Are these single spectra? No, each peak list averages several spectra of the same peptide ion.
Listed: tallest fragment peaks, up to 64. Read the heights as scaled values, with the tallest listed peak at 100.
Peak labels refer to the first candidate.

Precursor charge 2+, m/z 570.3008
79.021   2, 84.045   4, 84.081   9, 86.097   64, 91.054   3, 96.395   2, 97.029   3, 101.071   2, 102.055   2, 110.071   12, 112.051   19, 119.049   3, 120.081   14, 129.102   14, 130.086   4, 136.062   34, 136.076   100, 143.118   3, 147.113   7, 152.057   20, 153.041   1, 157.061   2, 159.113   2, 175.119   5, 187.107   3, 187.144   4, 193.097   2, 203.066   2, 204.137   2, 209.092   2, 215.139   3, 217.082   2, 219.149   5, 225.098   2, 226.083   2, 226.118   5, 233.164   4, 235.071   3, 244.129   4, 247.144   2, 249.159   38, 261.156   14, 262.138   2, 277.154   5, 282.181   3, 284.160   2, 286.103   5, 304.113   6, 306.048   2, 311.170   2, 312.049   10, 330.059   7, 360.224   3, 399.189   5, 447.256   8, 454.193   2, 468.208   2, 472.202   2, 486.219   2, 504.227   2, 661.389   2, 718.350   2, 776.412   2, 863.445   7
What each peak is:
m/z 147.113: y1
m/z 261.156: y2
m/z 360.224: y3
m/z 447.256: y4
m/z 661.389: y6
m/z 776.412: y7
m/z 863.445: y8
m/z 277.154: b2
m/z 129.102: y1-H2O
m/z 130.086: y1-NH3
m/z 244.129: y2-NH3
m/z 249.159: a2
m/z 159.113: SV-CO internal
m/z 187.107: SV internal
m/z 187.144: TI-CO internal
m/z 203.066: SD internal
m/z 215.139: TI internal
m/z 217.082: DT internal
m/z 286.103: SDT-H2O internal
m/z 304.113: SDT internal
m/z 84.081: Imm-K-NH3
m/z 86.097: Imm-L/I
m/z 136.076: Imm-Y
Candidate peptides:
1. YLSDTISVNK - high, 99%
PTMs: none
Elemental formula: C50H82N12O18
Calculated mass: 1138.5870 Da
Matched intensity: 60%
Bond coverage: 7 of 9

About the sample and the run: Sample from Escherichia coli. Ions fragmented via HCD.